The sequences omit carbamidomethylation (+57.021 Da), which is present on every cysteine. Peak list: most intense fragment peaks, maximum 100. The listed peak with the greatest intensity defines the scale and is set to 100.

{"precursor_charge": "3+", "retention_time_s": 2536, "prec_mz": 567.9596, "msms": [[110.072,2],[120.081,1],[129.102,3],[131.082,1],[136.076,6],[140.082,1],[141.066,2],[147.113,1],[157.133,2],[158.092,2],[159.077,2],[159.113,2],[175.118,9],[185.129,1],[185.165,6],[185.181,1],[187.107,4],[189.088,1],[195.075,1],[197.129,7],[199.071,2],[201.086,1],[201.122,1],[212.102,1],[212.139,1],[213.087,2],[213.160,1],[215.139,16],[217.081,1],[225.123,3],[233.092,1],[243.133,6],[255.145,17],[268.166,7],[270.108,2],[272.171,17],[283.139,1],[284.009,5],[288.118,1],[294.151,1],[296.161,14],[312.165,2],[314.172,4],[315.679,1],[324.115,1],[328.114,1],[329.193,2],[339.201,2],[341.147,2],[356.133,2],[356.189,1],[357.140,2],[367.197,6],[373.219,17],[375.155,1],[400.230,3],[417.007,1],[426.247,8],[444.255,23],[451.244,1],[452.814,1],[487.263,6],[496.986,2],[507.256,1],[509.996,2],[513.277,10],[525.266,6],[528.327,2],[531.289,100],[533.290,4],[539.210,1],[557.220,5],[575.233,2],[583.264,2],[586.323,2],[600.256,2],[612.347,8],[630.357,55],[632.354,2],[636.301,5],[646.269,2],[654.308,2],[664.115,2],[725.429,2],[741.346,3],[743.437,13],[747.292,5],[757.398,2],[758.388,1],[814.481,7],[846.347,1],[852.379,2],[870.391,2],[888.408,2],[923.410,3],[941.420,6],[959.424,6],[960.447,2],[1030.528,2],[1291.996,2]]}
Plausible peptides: {"ELAAGTESQ(deam)ALVSATPR": "99%"}
Precursor error: -0.7 ppm; Cleavages seen: 10 of 16; Protein match: Kinetochore-associated protein NSL1 homolog (NSL1, Q96IY1); Residues: 17-33; Organism: Homo sapiens
Fragment ions: 131.082 -> internal GT-CO, 141.066 -> internal GT-H2O, 157.133 -> internal LA-CO, 158.092 -> y_1-NH3, 159.077 -> internal GT, 159.113 -> internal VS-CO, 175.118 -> y_1, 185.129 -> internal LA, 185.165 -> internal LV-CO, 187.107 -> internal VS, 189.088 -> internal ES-CO, 199.071 -> internal ES-H2O, 201.086 -> internal Q(deam)A, 213.160 -> internal LV, 215.139 -> a_2, 217.081 -> internal ES, 225.123 -> b_2-H2O, 243.133 -> b_2, 255.145 -> y_2-NH3, 270.108 -> internal GTE-H2O, 272.171 -> y_2, 288.118 -> internal GTE, 296.161 -> b_3-H2O, 314.172 -> b_3, 315.679 -> y_6++, 356.189 -> y_3-NH3, 367.197 -> b_4-H2O, 373.219 -> y_3, 426.247 -> y_4-H2O, 444.255 -> y_4, 513.277 -> y_5-H2O, 525.266 -> b_6-H2O, 531.289 -> y_5, 612.347 -> y_6-H2O, 630.357 -> y_6, 654.308 -> b_7-H2O, 725.429 -> y_7-H2O, 741.346 -> b_8-H2O, 743.437 -> y_7, 814.481 -> y_8, 870.391 -> b_9-H2O, 941.420 -> b_10-H2O, 959.424 -> b_10

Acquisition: The sample material stems from Homo sapiens. The sample was digested using trypsin. Dissociation method: HCD.